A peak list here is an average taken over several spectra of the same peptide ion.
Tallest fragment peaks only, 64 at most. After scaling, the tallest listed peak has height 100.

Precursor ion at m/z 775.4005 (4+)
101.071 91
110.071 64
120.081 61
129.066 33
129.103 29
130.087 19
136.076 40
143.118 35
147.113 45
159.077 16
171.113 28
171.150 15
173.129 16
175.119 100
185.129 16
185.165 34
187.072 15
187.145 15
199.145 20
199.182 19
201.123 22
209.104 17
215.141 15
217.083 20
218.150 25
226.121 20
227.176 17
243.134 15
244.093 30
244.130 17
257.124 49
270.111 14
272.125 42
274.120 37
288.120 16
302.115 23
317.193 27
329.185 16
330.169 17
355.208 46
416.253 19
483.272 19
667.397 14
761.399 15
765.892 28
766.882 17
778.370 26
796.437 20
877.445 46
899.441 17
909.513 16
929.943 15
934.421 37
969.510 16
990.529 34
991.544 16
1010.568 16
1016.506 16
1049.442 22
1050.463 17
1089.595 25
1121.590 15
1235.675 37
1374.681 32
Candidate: GAQATDIVVLVVAADDGVM(+15.99)PQTIEAIQHAK with a sodium ion in place of a proton (+21.982 Da); the site is not settled
Estimated confidence: 0.99
Species: Escherichia coli
Peak labels:
101.071 91 a2
110.071 64 imm H
120.081 61 unassigned
129.066 33 b2
129.103 29 y1-18
130.087 19 y1-17
136.076 40 unassigned
143.118 35 unassigned
147.113 45 y1
159.077 16 unassigned
171.113 28 unassigned
171.150 15 unassigned
173.129 16 unassigned
175.119 100 unassigned
185.129 16 unassigned
185.165 34 unassigned
187.072 15 unassigned
187.145 15 unassigned
199.145 20 unassigned
199.182 19 unassigned
201.123 22 y2-17
209.104 17 unassigned
215.141 15 unassigned
217.083 20 unassigned
218.150 25 y2
226.121 20 unassigned
227.176 17 unassigned
243.134 15 unassigned
244.093 30 unassigned
244.130 17 unassigned
257.124 49 b3
270.111 14 unassigned
272.125 42 DGV internal
274.120 37 unassigned
288.120 16 unassigned
302.115 23 unassigned
317.193 27 unassigned
329.185 16 unassigned
330.169 17 unassigned
355.208 46 y3
416.253 19 unassigned
483.272 19 y4
667.397 14 y6
761.399 15 y14-17^2
765.892 28 unassigned
766.882 17 unassigned
778.370 26 b8
796.437 20 y7
877.445 46 b9
899.441 17 unassigned
909.513 16 y8
929.943 15 unassigned
934.421 37 unassigned
969.510 16 unassigned
990.529 34 b10
991.544 16 b10+i
1010.568 16 y9
1016.506 16 unassigned
1049.442 22 unassigned
1050.463 17 unassigned
1089.595 25 b11
1121.590 15 y10-17
1235.675 37 y11
1374.681 32 unassigned

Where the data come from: Taxonomy: Escherichia coli. Fragmentation used: HCD.